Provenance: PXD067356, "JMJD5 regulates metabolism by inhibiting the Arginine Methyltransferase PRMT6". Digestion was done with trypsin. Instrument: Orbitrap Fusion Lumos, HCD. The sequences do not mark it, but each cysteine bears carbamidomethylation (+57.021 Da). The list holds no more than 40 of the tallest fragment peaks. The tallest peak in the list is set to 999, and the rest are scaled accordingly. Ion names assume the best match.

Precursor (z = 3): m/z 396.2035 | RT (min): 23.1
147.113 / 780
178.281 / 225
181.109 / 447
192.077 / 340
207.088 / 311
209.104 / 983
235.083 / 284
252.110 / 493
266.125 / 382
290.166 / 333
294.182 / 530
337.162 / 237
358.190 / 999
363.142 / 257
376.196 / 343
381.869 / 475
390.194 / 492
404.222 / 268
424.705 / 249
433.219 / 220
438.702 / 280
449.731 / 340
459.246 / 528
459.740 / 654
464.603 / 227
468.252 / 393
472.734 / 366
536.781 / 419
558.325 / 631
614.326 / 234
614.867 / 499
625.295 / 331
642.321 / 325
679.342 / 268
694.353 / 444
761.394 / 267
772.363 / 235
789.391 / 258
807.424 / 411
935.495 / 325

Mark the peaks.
{"147.113": "y(1)", "294.182": "y(2)", "290.166": "y(4) 2+", "694.353": "y(5)", "404.222": "y(6) 2+", "935.495": "y(7)", "468.252": "y(7) 2+", "536.781": "y(8) 2+", "358.190": "y(8) 3+", "252.110": "b(2)", "459.246": "y(7)-H2O 2+", "459.740": "y(7)-NH3 2+", "363.142": "b(3)-NH3", "438.702": "b(7)-NH3 2+", "266.125": "internal-HQ", "433.219": "internal-REF"}

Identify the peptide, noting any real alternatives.
[Carbamyl]-AHQIDREFK
Assignment confidence: 85%
Also possible: anything else (15%)